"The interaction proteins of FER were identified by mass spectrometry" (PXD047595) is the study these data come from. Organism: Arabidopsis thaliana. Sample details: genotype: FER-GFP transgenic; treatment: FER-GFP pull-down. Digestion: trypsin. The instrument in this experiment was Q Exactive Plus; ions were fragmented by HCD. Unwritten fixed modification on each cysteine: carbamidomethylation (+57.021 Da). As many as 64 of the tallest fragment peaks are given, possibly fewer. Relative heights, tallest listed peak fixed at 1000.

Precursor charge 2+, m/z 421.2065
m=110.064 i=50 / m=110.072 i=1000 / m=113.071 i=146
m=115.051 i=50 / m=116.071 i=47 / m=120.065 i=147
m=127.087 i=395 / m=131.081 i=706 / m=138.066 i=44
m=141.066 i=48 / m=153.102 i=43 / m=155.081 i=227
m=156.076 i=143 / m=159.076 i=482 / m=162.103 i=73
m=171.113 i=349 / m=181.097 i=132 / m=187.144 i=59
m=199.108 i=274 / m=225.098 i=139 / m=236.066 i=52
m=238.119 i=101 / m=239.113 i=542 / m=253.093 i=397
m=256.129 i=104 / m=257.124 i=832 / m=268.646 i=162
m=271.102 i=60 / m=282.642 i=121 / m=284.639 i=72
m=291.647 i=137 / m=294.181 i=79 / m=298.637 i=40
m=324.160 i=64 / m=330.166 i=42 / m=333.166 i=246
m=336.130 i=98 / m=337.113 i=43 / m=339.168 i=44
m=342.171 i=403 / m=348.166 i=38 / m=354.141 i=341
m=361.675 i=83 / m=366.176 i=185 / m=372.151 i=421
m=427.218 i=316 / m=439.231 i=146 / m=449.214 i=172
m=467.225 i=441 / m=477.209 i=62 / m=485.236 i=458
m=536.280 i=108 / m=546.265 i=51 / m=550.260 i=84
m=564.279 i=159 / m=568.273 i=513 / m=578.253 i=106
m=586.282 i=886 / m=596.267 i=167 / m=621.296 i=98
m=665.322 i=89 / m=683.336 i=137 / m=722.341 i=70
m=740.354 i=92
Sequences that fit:
1. TGPTLDHT, 0.99
Modifications: none; Elemental formula: C35H56N10O14; Calculated monoisotopic mass: 840.3977 Da; Explained intensity: 81%; Backbone bonds with an ion: 7 of 7; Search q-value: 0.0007; Peptide ends: one end was not made by the enzyme
Identified fragments: 110.072 = imm(H), 586.282 = y5, 257.124 = y2, 131.081 = a2, 239.113 = y2-H2O, 568.273 = y5-H2O, 159.076 = b2, 485.236 = y4, 467.225 = y4-H2O, 372.151 = y3, 342.171 = y6^2, 253.093 = int DH, 127.087 = int GP-CO, 171.113 = int PT-CO, 354.141 = y3-H2O, 427.218 = int PTLD, 199.108 = int PT, 333.166 = y6-H2O^2, 155.081 = int GP, 366.176 = int LDH, 564.279 = int PTLDH, 120.065 = y1, 225.098 = int DH-CO, 683.336 = y6, 181.097 = int PT-H2O, 256.129 = b3, 238.119 = b3-H2O, 740.354 = y7, 665.322 = y6-H2O, 361.675 = b7^2, 284.639 = y5-H2O^2, 722.341 = b7, 141.066 = b2-H2O, 339.168 = b4-H2O, 330.166 = int TLD